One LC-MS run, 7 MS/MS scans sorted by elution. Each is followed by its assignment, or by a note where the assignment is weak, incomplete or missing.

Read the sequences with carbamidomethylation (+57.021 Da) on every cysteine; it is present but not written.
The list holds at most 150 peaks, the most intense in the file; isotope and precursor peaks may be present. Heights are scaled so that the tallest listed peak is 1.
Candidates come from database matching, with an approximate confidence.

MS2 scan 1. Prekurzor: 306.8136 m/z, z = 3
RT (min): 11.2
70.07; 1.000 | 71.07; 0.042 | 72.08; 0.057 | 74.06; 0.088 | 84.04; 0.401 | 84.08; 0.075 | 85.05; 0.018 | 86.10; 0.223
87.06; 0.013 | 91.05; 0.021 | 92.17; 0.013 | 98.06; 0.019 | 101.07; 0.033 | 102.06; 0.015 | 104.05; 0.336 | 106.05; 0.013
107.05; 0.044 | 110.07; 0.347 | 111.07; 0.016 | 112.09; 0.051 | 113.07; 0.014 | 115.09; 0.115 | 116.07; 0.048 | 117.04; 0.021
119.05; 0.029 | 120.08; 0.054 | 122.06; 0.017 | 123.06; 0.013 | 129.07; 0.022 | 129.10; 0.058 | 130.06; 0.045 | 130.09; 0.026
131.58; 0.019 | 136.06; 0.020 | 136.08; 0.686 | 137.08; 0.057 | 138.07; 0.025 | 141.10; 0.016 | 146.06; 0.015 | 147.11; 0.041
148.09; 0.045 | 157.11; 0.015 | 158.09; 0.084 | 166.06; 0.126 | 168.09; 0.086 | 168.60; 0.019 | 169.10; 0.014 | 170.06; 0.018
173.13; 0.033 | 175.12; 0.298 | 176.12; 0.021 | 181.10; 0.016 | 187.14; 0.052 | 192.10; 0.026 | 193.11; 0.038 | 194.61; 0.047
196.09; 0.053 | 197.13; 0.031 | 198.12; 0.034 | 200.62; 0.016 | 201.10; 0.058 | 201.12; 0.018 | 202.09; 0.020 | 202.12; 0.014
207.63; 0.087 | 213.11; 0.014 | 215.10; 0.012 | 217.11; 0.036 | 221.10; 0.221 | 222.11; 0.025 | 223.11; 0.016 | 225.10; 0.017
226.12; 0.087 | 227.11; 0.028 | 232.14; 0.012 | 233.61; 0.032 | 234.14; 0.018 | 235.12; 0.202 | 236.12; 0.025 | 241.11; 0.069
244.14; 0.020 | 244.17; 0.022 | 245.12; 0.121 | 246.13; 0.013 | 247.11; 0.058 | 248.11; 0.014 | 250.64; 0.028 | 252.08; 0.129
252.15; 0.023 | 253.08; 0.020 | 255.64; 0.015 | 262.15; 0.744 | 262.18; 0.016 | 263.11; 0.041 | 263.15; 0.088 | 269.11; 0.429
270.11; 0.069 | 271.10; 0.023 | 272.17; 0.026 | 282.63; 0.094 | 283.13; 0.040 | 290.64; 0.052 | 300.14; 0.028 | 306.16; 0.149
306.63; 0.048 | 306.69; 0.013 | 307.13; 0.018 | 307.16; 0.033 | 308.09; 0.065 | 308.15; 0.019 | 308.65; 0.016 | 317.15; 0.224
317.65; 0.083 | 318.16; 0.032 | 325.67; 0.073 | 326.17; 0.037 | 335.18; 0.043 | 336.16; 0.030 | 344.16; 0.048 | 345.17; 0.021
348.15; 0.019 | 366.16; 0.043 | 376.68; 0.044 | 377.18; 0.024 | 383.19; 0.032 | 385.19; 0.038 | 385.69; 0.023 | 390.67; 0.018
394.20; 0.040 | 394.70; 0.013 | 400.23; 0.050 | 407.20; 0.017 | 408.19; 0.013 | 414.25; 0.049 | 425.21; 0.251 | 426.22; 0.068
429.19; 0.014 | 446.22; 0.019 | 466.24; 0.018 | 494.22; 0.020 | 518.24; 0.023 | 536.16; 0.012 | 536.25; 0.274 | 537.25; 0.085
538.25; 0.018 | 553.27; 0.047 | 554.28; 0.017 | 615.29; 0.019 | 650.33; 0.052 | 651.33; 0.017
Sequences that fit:
1. MHPQYSR, probability 99%
Precursor error: +1.3 ppm | Bonds covered: 6 of 6 | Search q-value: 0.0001 | Protein's organism: Mus musculus
Identified fragments: 70.07 is Imm-P | 71.07 is Imm-P M+1 | 84.04 is Imm-Q-NH3 | 85.05 is Imm-Q-NH3 M+1 | 101.07 is Imm-Q | 104.05 is Imm-M | 110.07 is Imm-H | 111.07 is Imm-H M+1 | 112.09 is Imm-R-NH3 | 131.58 is y2++ | 136.08 is Imm-Y | 137.08 is Imm-Y M+1 | 157.11 is y1-H2O | 158.09 is y1-NH3 | 175.12 is y1 | 176.12 is y1 M+1 | 198.12 is int(PQ-CO) | 213.11 is y3++ | 226.12 is int(PQ) | 235.12 is int(HP) | 236.12 is int(HP) M+1 | 241.11 is a2 | 244.14 is y2-H2O | 245.12 is y2-NH3 | 246.13 is y2-NH3 M+1 | 262.15 is y2 | 263.15 is y2 M+1 | 269.11 is b2 | 270.11 is b2 M+1 | 317.15 is y5-NH3++ | 317.65 is y5-NH3++ M+1 | 318.16 is y5-NH3++ M+2 | 325.67 is y5++ | 326.17 is y5++ M+1 | 348.15 is b3-H2O | 366.16 is b3 | 385.19 is y6-H2O++ | 385.69 is y6-H2O++ M+1 | 394.20 is y6++ | 394.70 is y6++ M+1 | 407.20 is y3-H2O | 408.19 is y3-NH3 | 425.21 is y3 | 426.22 is y3 M+1 | 494.22 is b4 | 536.25 is y4-NH3 | 537.25 is y4-NH3 M+1 | 538.25 is y4-NH3 M+2 | 553.27 is y4 | 554.28 is y4 M+1 | 650.33 is y5 | 651.33 is y5 M+1

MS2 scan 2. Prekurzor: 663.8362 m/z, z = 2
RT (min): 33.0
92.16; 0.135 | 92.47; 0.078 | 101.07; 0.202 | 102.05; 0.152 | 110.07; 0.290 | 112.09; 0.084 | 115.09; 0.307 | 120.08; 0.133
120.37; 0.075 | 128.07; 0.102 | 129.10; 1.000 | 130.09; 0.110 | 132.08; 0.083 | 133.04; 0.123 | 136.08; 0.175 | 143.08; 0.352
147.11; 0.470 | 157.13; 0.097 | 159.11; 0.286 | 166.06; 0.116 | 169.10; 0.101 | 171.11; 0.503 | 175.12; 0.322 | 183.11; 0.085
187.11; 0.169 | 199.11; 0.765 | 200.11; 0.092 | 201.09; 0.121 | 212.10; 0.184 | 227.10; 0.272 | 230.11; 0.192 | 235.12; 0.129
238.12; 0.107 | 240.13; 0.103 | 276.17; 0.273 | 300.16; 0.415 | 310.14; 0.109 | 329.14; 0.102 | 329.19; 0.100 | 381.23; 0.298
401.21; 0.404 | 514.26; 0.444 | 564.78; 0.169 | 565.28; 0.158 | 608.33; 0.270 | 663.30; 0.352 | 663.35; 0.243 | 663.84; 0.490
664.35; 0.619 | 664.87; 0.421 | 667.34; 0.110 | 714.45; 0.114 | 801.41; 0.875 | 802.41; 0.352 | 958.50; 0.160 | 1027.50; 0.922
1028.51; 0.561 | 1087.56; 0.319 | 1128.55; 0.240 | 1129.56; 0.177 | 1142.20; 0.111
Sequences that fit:
1. TPTPEPAEVETR, probability 90%
Precursor error: +8.7 ppm | Bonds covered: 5 of 11 | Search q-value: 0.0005 | Protein's organism: Mus musculus
Identified fragments: 102.05 is Imm-E | 112.09 is Imm-R-NH3 | 169.10 is int(PA) | 171.11 is a2 | 175.12 is y1 | 199.11 is b2 | 200.11 is b2 M+1 | 201.09 is int(AE) | 227.10 is int(PE) | 276.17 is y2 | 300.16 is b3 | 401.21 is y7++ | 514.26 is y9++ | 564.78 is y10++ | 565.28 is y10++ M+1 | 801.41 is y7 | 802.41 is y7 M+1 | 1027.50 is y9 | 1028.51 is y9 M+1 | 1128.55 is y10 | 1129.56 is y10 M+1

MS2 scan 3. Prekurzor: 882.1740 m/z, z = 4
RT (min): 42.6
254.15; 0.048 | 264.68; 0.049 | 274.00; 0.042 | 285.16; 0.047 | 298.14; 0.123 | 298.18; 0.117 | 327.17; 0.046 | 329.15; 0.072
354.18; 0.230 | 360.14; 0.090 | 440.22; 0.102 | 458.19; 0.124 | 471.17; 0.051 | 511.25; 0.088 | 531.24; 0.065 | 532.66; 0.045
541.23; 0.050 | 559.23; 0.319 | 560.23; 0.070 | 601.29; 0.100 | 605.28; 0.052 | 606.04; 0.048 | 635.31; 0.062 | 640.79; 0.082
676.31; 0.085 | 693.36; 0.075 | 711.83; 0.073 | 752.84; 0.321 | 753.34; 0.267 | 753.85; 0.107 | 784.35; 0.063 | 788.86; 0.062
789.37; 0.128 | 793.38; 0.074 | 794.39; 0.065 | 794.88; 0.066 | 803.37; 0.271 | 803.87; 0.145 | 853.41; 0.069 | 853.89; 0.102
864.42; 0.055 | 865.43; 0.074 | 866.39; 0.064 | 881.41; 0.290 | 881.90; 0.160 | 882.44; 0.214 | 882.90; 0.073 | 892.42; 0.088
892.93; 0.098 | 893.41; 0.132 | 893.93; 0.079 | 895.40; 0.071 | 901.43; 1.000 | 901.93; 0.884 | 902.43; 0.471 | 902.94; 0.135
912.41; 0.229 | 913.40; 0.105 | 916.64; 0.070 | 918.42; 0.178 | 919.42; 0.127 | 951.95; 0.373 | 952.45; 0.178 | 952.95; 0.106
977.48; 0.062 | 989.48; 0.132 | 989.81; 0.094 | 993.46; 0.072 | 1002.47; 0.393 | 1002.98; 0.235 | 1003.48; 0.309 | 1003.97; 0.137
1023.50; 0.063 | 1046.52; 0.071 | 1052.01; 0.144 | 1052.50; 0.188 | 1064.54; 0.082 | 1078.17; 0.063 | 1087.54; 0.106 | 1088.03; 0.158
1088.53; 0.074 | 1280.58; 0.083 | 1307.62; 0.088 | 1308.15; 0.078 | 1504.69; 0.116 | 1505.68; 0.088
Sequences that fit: no confident match

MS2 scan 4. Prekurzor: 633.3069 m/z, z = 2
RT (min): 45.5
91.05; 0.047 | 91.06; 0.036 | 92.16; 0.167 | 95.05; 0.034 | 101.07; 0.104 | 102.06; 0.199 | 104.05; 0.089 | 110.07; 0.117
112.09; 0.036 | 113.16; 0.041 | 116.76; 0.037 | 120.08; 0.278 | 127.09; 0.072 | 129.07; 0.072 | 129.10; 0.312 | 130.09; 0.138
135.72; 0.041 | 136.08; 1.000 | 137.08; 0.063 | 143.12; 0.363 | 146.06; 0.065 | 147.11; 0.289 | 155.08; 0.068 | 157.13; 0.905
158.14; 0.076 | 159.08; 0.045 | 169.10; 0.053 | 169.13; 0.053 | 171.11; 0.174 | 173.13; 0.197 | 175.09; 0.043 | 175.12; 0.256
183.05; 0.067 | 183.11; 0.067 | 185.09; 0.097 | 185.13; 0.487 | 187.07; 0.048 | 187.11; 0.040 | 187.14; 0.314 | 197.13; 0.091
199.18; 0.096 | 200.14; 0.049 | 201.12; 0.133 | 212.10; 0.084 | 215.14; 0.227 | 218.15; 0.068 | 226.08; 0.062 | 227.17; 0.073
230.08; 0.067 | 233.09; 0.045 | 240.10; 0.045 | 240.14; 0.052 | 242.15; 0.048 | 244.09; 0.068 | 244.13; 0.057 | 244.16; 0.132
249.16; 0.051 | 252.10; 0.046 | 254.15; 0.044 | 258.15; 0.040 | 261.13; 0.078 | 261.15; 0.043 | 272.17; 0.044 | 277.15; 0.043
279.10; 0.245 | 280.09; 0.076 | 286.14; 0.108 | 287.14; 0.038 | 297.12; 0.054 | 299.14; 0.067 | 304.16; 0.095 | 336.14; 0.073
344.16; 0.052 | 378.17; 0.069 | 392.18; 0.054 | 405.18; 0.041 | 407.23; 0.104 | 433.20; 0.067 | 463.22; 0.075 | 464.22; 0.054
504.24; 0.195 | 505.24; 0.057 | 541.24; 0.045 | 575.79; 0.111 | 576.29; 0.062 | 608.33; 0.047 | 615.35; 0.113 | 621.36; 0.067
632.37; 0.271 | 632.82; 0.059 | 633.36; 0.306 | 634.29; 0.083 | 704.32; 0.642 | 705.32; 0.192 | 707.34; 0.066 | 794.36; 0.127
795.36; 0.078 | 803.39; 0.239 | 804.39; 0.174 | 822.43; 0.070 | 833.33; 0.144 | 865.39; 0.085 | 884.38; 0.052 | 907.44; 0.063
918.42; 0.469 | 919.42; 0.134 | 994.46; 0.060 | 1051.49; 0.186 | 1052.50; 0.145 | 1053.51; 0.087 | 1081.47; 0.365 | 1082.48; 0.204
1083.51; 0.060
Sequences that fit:
1. ALYDVAEAEER, probability 99%
Precursor error: +4.5 ppm | Bonds covered: 8 of 10 | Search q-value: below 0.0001 | Protein's organism: Mus musculus
Identified fragments: 102.06 is Imm-E | 112.09 is Imm-R-NH3 | 136.08 is Imm-Y | 137.08 is Imm-Y M+1 | 157.13 is a2 | 158.14 is a2 M+1 | 175.12 is y1 | 185.13 is b2 | 286.14 is int(DVA) | 287.14 is int(DVA) M+1 | 304.16 is y2 | 378.17 is int(YDV) | 392.18 is int(LYD) | 433.20 is y3 | 463.22 is b4 | 504.24 is y4 | 505.24 is y4 M+1 | 541.24 is y9++ | 704.32 is y6 | 705.32 is y6 M+1 | 803.39 is y7 | 804.39 is y7 M+1 | 918.42 is y8 | 919.42 is y8 M+1 | 1081.47 is y9 | 1082.48 is y9 M+1

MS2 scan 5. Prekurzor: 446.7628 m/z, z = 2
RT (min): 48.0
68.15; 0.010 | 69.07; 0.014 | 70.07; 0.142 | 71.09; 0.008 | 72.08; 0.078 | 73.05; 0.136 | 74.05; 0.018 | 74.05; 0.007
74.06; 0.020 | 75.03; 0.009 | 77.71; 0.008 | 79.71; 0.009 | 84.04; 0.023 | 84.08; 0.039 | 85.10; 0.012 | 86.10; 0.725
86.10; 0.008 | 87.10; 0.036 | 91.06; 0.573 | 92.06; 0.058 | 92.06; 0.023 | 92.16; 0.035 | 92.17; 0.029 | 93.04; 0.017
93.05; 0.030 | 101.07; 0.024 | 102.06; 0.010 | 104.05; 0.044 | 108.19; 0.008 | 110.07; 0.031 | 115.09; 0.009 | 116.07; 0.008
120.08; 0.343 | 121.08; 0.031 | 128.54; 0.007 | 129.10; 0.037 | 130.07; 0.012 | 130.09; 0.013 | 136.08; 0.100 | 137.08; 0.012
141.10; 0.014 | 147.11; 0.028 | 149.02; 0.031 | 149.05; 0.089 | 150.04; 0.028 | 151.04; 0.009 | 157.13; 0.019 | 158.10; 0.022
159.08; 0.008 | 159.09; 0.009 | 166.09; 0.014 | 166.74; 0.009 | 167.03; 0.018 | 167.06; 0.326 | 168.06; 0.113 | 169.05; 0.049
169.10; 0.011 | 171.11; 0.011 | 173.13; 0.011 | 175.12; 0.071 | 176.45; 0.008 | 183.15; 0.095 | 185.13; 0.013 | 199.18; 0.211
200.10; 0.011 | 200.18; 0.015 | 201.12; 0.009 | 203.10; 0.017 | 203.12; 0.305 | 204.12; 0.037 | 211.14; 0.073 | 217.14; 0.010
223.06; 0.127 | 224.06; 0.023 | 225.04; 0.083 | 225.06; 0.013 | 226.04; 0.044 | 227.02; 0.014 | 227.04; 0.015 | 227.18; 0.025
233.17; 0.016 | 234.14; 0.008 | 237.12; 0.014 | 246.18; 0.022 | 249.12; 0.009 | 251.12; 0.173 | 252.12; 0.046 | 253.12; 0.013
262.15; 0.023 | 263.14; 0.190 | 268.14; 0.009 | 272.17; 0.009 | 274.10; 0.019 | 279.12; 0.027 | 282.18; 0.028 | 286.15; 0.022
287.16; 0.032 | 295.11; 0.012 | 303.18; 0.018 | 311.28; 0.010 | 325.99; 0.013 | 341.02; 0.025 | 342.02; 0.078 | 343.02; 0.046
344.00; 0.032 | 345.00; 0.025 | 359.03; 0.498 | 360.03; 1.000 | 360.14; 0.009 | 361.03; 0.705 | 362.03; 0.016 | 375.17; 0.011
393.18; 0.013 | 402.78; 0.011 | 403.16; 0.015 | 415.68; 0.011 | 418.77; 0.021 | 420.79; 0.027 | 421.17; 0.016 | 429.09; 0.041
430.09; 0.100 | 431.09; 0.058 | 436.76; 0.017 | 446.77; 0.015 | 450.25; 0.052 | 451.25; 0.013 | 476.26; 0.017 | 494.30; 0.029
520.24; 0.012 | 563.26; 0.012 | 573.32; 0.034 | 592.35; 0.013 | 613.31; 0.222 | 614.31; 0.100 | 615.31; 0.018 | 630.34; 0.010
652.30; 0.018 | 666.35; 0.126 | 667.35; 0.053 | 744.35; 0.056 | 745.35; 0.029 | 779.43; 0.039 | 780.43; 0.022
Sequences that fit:
1. IIGDTFVK, probability 50%
2. anything else, probability 50%
Identified fragments: 72.08 is Imm-V | 74.06 is Imm-T | 84.08 is Imm-K-NH3 | 86.10 is Imm-L/I | 87.10 is Imm-L/I M+1 | 120.08 is Imm-F | 121.08 is Imm-F M+1 | 129.10 is y1-H2O | 130.09 is y1-NH3 | 147.11 is y1 | 199.18 is a2 | 200.18 is a2 M+1 | 227.18 is b2 | 246.18 is y2 | 494.30 is y4 | 666.35 is y6 | 667.35 is y6 M+1 | 779.43 is y7 | 780.43 is y7 M+1

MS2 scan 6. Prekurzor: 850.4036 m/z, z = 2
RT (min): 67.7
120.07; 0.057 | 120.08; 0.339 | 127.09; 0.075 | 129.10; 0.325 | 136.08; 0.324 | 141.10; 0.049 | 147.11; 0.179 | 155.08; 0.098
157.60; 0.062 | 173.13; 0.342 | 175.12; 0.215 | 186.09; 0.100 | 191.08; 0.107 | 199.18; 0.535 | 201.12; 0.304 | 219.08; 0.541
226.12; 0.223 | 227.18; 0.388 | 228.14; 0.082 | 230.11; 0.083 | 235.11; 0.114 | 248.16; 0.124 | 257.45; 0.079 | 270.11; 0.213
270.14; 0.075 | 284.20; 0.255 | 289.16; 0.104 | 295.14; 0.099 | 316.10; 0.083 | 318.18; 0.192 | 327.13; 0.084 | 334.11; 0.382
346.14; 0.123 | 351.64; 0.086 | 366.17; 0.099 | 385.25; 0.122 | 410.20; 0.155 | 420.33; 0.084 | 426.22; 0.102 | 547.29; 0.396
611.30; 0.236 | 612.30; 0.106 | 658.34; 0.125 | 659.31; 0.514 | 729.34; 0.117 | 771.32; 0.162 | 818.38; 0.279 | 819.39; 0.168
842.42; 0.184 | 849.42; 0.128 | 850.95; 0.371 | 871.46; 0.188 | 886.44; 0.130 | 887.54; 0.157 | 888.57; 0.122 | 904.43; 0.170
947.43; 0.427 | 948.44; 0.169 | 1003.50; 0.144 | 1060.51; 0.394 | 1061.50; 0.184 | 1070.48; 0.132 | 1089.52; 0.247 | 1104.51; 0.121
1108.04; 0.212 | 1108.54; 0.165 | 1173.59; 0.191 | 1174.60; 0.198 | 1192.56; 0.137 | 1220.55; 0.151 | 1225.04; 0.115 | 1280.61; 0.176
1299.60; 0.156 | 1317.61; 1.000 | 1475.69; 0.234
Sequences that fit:
1. FSEYLLECPSAEVR, probability 98%
Precursor error: +0.2 ppm | Bonds covered: 7 of 13 | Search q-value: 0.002 | Protein's organism: Mus musculus
Identified fragments: 120.08 is Imm-F | 136.08 is Imm-Y | 175.12 is y1 | 235.11 is b2 | 346.14 is b3-H2O | 658.34 is y6 | 818.38 is y7 | 819.39 is y7 M+1 | 947.43 is y8 | 948.44 is y8 M+1 | 1060.51 is y9 | 1061.50 is y9 M+1 | 1173.59 is y10 | 1174.60 is y10 M+1

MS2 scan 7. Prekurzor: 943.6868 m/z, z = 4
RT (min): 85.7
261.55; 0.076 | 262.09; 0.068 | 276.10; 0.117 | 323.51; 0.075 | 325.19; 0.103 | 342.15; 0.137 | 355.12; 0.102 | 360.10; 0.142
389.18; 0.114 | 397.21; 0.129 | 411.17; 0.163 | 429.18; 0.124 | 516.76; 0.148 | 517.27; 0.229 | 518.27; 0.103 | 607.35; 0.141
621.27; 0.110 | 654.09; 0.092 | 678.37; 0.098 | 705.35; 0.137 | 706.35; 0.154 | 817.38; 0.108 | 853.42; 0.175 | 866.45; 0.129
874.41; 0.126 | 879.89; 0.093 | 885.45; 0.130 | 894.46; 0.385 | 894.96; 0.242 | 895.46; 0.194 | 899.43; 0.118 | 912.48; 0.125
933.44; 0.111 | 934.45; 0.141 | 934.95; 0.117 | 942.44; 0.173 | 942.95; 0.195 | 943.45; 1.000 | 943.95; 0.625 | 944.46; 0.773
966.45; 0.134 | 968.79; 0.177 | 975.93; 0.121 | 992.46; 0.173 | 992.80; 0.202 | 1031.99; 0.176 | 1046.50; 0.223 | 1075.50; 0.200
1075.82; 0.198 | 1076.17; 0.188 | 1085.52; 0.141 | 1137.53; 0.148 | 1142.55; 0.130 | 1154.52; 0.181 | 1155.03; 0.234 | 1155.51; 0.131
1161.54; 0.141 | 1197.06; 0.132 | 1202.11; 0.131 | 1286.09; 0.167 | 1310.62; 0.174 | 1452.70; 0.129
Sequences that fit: none found

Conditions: The origin of the sample is Mus musculus. Whole mouse brain lysed in SDC, reduced/alkylated, trypsin digested, HLB-SPE cleanup; Easy-nLC 1000 with 7 cm C18-AQ column, 12 or 120 min gradients, Q Exactive positive mode, top-15 DDA HCD. The sample: material: brain tryptic digest; dose: 100 ng peptide injected. The peptides come from proteins digested with trypsin. The instrument was Q Exactive, and the fragmentation method was HCD.